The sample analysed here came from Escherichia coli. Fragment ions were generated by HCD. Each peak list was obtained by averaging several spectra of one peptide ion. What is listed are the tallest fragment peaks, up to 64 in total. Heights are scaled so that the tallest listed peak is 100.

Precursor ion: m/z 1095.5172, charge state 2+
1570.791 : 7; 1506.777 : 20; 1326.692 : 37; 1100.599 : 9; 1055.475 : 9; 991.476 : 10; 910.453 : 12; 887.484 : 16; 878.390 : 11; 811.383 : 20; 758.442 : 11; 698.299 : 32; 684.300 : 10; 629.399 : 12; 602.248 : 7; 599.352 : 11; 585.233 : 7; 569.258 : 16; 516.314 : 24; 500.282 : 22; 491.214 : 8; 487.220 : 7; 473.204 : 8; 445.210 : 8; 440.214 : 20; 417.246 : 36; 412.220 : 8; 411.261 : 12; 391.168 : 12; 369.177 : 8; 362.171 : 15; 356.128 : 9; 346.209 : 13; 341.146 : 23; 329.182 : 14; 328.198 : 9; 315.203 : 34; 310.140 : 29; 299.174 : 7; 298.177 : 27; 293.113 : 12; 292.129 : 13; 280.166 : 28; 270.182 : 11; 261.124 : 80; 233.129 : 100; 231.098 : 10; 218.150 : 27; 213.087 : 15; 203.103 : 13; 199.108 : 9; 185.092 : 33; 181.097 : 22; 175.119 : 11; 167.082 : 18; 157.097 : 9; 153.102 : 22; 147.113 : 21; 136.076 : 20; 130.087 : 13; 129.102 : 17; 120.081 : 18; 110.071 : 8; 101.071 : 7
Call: ETPYEPM[Oxidation]PENVEEIVAQAK
Match confidence: 0.99
Molecular formula: C95H148N22O35S; Calculated monoisotopic mass: 2189.0198 Da; Cleavages seen: 13 of 18; Species: Escherichia coli
Peaks accounted for: 1326.692: y12 | 417.246: y4 | 698.299: internal-PENVEE | 310.140: b3-H2O | 218.150: y2 | 516.314: y5 | 341.146: internal-PEN | 147.113: y1 | 136.076: imm(Y) | 1506.777: y14-CH4SO | 440.214: internal-PENV | 129.102: y1-H2O | 887.484: y8 | 569.258: internal-PENVE | 213.087: b2-H2O | 362.171: internal-TPY | 329.182: y3-NH3 | 203.103: a2 | 346.209: y3 | 130.087: y1-NH3 | 629.399: y6 | 758.442: y7 | 231.098: b2 | 684.300: internal-PM[Oxidation]PENV | 328.198: y3-H2O | 1100.599: y10 | 473.204: b4-H2O | 491.214: b4 | 487.220: internal-PYEP | 101.071: imm(Q) | 299.174: internal-VAQ | 1570.791: y14 | 602.248: b5-H2O | 585.233: internal-PM[Oxidation]PEN